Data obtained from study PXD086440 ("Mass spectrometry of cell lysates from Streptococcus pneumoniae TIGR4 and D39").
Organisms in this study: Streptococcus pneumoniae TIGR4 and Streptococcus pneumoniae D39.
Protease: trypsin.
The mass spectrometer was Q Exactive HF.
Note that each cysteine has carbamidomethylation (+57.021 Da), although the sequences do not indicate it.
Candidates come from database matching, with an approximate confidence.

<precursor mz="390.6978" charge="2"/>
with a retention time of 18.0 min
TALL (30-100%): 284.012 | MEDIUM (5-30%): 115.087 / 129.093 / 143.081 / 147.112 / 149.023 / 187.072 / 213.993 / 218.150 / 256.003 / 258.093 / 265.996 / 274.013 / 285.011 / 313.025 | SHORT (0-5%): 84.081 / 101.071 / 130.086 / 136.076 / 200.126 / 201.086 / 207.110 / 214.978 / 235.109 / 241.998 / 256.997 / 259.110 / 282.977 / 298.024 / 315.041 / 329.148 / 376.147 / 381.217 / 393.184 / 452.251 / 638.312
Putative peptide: AAGEAYAK - 99%
Modifications: none
Elemental formula: C34H53N9O12
Calculated monoisotopic mass: 779.3814 Da
Assignments: K-17 immonium 84.081 | a2 115.087 | y1-17 130.086 | Y immonium 136.076 | b2 143.081 | y1 147.112 | y2 218.150 | b4 329.148 | y3 381.217 | y4 452.251 | y6 638.312